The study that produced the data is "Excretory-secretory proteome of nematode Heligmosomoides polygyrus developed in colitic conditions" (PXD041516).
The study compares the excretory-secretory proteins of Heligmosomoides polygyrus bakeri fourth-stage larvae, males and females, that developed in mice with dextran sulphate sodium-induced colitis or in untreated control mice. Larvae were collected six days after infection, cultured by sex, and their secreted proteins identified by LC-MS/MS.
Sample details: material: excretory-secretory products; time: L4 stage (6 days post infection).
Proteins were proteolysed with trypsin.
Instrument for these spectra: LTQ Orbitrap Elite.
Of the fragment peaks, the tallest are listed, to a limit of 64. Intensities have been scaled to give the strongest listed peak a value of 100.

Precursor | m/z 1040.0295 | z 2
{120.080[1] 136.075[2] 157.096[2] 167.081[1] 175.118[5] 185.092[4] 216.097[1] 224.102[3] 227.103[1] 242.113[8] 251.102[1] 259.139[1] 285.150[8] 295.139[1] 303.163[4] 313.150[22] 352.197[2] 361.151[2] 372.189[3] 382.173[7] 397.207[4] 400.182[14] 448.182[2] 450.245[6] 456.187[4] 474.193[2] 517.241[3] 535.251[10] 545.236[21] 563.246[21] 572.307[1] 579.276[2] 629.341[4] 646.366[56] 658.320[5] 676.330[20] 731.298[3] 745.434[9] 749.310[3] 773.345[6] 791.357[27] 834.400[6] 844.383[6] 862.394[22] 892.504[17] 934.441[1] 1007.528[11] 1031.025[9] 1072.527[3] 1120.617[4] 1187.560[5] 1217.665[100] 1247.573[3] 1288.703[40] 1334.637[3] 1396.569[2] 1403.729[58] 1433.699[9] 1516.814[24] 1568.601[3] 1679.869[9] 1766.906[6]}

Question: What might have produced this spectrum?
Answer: PSGASYIDAPIDFVPVFQR
Est. probability: 99%

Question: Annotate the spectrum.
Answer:
  120.08 F immonium
  136.08 Y immonium
  157.10 a2
  167.08 b2-H2O
  175.12 y1
  185.09 b2
  216.10 SGA internal
  224.10 b3-H2O
  242.11 b3
  251.10 SY internal
  295.14 b4-H2O
  313.15 b4
  372.19 a5
  382.17 b5-H2O
  397.21 IDAP internal
  400.18 b5
  450.25 y3
  535.25 a6
  545.24 b6-H2O
  563.25 b6
  572.31 PIDFV internal
  629.34 y5-NH3
  646.37 y5
  658.32 b7-H2O
  676.33 b7
  745.43 y6
  773.35 b8-H2O
  791.36 b8
  834.40 a9
  844.38 b9-H2O
  862.39 b9
  892.50 y7
  1007.53 y8
  1031.03 precursor-H2O^2
  1072.53 b11
  1120.62 y9
  1187.56 b12
  1217.67 y10
  1288.70 y11
  1334.64 b13
  1403.73 y12
  1433.70 b14
  1516.81 y13
  1679.87 y14
  1766.91 y15

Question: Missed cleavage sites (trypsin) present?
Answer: No.

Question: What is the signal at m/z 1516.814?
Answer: m/z 1516.814 corresponds to y13, i.e. the last 13 residues (IDAPIDFVPVFQR), charge 1+.

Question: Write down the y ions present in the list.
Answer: y1, y3, y5, y6, y7, y8, y9, y10, y11, y12, y13, y14 and y15.